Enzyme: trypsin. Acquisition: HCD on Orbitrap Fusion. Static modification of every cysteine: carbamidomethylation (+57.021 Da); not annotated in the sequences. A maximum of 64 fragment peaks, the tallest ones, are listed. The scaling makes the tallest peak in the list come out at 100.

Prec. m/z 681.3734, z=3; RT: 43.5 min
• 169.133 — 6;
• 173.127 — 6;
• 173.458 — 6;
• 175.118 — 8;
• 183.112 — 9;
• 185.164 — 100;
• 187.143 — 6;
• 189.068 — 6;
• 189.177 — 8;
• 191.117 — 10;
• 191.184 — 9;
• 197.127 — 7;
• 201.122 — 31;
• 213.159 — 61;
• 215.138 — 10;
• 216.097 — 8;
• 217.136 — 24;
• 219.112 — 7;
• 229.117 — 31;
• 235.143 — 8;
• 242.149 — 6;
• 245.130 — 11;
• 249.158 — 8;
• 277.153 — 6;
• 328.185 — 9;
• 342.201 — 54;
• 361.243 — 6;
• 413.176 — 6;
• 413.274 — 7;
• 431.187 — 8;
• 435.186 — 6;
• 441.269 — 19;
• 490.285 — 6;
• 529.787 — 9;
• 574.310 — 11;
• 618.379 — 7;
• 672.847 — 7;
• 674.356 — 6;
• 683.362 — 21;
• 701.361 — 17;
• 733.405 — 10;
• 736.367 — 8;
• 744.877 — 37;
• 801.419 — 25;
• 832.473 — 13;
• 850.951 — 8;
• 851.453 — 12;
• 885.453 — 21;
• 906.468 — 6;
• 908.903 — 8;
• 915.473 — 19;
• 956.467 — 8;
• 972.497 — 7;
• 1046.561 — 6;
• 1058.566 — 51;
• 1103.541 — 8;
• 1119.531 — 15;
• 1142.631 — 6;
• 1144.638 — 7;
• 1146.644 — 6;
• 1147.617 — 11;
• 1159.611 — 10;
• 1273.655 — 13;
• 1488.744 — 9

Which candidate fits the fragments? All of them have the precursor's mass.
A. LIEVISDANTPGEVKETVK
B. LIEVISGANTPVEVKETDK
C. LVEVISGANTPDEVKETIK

Answer: C

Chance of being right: 98%
Ions assigned: 173.127 internal IS-28 | 183.112 internal IS-18 | 185.164 a2 | 187.143 internal TI-28 | 197.127 internal TI-18 | 201.122 internal IS | 213.159 b2 | 215.138 internal TI | 216.097 internal NT | 229.117 internal VE | 328.185 internal VEV | 342.201 b3 | 361.243 y3 | 413.274 a4 | 441.269 b4 | 490.285 y4 | 529.787 y9^2 | 618.379 y5 | 672.847 y12^2 | 701.361 y13^2 | 736.367 y14-17^2 | 744.877 y14^2 | 801.419 y15^2 | 850.951 y16^2 | 851.453 y16^2 13C | 906.468 y17-18^2 | 915.473 y17^2 | 1058.566 y9 | 1159.611 y10 | 1273.655 y11 | 1488.744 y14